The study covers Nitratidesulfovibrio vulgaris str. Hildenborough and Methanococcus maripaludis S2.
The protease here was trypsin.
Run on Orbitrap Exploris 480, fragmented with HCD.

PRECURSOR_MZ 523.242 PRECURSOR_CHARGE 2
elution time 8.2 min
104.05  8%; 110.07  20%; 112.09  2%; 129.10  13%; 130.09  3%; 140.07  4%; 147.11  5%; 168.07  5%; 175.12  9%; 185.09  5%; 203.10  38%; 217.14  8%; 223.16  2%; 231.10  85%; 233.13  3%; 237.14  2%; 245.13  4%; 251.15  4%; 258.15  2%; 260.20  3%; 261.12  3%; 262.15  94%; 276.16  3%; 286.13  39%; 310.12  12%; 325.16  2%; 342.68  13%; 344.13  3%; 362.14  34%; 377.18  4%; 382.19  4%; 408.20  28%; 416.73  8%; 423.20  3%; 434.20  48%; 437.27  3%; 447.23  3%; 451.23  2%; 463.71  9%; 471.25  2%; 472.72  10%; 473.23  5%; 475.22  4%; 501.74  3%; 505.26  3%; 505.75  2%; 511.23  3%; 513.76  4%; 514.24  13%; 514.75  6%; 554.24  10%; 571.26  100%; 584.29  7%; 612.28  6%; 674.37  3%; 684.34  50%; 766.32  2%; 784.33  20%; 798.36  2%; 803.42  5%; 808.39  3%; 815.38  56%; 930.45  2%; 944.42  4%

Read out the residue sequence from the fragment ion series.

A precursor at m/z 523.242 with charge 2+ means a neutral mass of 1044.469 Da.

y fragments, read from the C-terminus, starting with one water and one proton (19.018):
y1 175.12: +156.10 = R
y2 262.15: +87.03 = S
y3 377.18: +115.03 = D
y4 434.20: +57.02 = G
y5 571.26: +137.06 = H
y6 684.34: +113.08 = L/I
y7 815.38: +131.04 = M
y8 944.42: +129.04 = E
Delta (MH+ - last y): 101.06 = T

b ions read from the N-terminal end; the starting point is a proton (1.007):
b2 231.10: +230.09 = a gap that fits E + T, or M + V (order open)
b3 362.14: +131.04 = M
b4 475.22: +113.08 = L/I
b5 612.28: +137.06 = H
b7 784.33: +172.05 = a gap that fits D + G (order open)
Last b ion to whole peptide (MH+, less water): 243.14 = a gap that fits D + K, or R + S (order open)

The matching peptide is TEMLHGDSR; 1044.466 Da is its calculated mass. The steps do not tell L from I, so the letters chosen there are not shown by the ladders.

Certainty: 99%
Fragment assignments: 175.12 [y1+], 262.15 [y2+], 377.18 [y3+], 434.20 [y4+], 571.26 [y5+], 286.13 [y5++], 684.34 [y6+], 342.68 [y6++], 815.38 [y7+], 408.20 [y7++], 944.42 [y8+], 472.72 [y8++], 231.10 [b2+], 362.14 [b3+], 475.22 [b4+], 612.28 [b5+], 784.33 [b7+], 245.13 [y2-NH3+], 554.24 [y5-NH3+], 798.36 [y7-NH3+], 463.71 [y8-H2O++], 344.13 [b3-H2O+], 766.32 [b7-H2O+], 203.10 [a2+], 447.23 [a4+], 584.29 [a5+], 223.16 [LH-CO internal], 251.15 [LH internal], 310.12 [HGD internal], 382.19 [MLH internal], 423.20 [LHGD internal], 104.05 [imm. M], 110.07 [imm. H], 112.09 [imm. R-NH3]